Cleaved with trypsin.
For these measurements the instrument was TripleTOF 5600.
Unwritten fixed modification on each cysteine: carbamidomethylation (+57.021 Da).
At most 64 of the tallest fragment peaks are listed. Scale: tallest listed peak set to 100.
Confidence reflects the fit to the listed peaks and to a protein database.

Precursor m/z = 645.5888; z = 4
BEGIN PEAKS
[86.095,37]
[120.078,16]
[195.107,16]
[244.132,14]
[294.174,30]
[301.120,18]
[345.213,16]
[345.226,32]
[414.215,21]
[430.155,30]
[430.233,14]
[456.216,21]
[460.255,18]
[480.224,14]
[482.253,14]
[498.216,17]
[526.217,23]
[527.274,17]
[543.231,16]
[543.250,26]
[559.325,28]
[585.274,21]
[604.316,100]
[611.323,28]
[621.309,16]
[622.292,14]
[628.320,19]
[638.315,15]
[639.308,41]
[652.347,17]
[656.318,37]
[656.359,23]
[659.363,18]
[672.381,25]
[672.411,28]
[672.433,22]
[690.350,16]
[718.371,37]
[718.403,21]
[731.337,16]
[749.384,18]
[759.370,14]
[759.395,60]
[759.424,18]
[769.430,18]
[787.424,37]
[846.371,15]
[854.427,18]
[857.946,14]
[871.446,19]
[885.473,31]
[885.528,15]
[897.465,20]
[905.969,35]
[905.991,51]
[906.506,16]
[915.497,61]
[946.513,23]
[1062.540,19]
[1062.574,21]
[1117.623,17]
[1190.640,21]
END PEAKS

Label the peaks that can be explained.
345.226  y3+ +AVR
460.255  y4+ +D
559.325  y5+ +V
672.411  y6+ +L
787.424  y7+ +D
915.497  y8+ +Q
1190.640  y10+ +KF
905.969  y16++
604.316  y16+++
543.250  b5+
656.318  b6+ +L
1062.574  b10+
759.395  b14++
769.430  y7-H2O+
897.465  y8-H2O+
526.217  b5-NH3+
638.315  b6-H2O+
639.308  b6-NH3+
244.132  internal DK
430.155  internal EDAN
731.337  internal PDDKFQ
86.095  Imm-L/I
120.078  Imm-F

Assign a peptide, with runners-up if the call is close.
IEDANLIPPVPDDKFQDLVDAVR - secure

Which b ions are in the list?
b5, b6, b10 and b14.

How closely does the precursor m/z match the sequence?
Computed m/z 645.5892, giving -0.7 ppm error.